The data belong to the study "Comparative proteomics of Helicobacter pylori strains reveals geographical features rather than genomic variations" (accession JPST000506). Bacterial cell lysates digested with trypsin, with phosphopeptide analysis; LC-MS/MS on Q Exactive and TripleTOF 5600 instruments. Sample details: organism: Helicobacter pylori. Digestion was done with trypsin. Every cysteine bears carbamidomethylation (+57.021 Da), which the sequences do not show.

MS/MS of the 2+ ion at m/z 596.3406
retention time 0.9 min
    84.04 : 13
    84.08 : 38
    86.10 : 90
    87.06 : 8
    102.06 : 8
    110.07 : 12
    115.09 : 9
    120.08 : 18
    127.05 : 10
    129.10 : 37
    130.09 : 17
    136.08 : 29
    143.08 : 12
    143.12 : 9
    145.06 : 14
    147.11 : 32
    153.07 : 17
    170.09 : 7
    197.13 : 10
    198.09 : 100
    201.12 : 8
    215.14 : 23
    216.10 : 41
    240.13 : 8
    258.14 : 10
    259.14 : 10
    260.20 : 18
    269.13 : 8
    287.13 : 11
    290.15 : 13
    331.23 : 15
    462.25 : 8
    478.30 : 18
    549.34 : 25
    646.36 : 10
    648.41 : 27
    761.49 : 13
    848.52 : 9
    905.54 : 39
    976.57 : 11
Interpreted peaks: y1 (147.11), y2 (260.20), y3 (331.23), y4 (478.30), y5 (549.34), y6 (648.41), y7 (761.49), y8 (848.52), y9 (905.54), y10 (976.57), b2 (145.06), b3 (216.10), b4 (287.13), y1-H2O (129.10), y1-NH3 (130.09), b2-H2O (127.05), b3-H2O (198.09), b4-H2O (269.13), a4 (259.14), int AA-CO (115.09), int AA (143.08), int SL (201.12), int GSL-H2O (240.13), int GSL (258.14), int AFA (290.15), imm(K-NH3) (84.08), imm(L/I) (86.10), imm(F) (120.08)
Assignment: GSAAGSLVAFALK
How sure: very strong
Mods: none; Chemical formula: C54H90N14O16; Monoisotopic mass: 1190.6659 Da; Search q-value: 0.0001; Residues the ladder does not order: G1-S2